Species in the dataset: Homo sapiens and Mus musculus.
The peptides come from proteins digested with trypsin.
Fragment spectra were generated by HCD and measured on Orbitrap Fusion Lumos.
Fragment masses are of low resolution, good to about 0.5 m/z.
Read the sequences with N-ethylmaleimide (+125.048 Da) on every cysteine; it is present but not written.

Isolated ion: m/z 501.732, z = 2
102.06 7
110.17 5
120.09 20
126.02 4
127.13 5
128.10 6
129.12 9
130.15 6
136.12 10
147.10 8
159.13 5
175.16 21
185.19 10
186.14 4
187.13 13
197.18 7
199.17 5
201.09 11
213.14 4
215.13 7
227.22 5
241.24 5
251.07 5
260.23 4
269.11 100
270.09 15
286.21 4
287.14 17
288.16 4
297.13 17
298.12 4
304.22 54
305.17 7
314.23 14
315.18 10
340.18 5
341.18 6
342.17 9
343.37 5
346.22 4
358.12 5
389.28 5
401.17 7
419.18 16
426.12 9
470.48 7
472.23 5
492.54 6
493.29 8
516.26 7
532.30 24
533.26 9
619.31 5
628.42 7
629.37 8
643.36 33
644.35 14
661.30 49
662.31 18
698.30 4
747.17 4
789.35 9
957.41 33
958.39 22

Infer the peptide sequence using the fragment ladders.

The neutral mass is 1001.449 Da for the 2+ precursor at m/z 501.732.

y series (read from the C-terminus; start 19.018, water plus a proton):
y1 175.16: +156.14 = R
y2 304.22: +129.06 = E
y3 419.18: +114.96 = D
y4 532.30: +113.12 = L/I
y5 661.30: +129.00 = E
From the end of the y ladder to the whole peptide (MH+): 341.16 = tentatively C(+125.05) + L/I, order unknown

Putting the steps together: <341.16>ELDER. This is not a full sequence. L = Leu or Ile.

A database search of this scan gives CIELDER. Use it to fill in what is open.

Gap 341.16 -> C(nem)I (341.141)
Peptide mass: 1001.449 Da (calculated).

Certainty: 98%
Peak labels: {"y1": 175.16, "y2": 304.22, "y3": 419.18, "y4": 532.30, "y5": 661.30, "b2": 342.17, "y2-H2O": 286.21, "y2-NH3": 287.14, "y3-H2O": 401.17, "y5-H2O": 643.36, "a1": 201.09, "a2": 314.23, "y4 M+1": 533.26, "y5 M+1": 662.31}